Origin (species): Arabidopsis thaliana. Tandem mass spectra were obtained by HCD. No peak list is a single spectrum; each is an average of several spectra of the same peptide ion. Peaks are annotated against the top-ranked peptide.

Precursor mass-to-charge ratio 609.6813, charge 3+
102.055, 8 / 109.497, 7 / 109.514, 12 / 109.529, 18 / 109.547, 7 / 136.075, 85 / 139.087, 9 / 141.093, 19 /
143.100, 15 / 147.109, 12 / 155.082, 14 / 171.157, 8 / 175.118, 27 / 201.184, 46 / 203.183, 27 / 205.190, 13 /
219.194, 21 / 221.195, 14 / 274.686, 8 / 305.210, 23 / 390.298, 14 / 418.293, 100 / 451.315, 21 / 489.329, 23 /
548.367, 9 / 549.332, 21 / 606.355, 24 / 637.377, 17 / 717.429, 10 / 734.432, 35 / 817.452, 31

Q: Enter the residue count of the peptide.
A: Its length is 11 residues.

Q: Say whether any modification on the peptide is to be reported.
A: Yes, the peptide is modified: an iTRAQ 8-plex tag on the N-terminus and an iTRAQ 8-plex tag on K11.

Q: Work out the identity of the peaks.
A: immonium E (102.055); immonium Y (136.075); int(GP) (155.082); whole tag (305.210); a1 (390.298); b1 (418.293); y1 (451.315); b2 (549.332); b3 (606.355); y3 (637.377); y4 (734.432); b5 (817.452)

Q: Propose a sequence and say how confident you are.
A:
1. (itraq8)-IMGPNYIPGEK(itraq8) (99%)

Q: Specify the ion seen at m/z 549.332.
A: It is b2 at m/z 549.332: the first 2 residues (IM), charge 1+.

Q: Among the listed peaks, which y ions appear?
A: y1, y3 and y4.

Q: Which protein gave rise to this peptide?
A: Elongation factor 2 (LOS1, Q9ASR1), residues 411 to 421.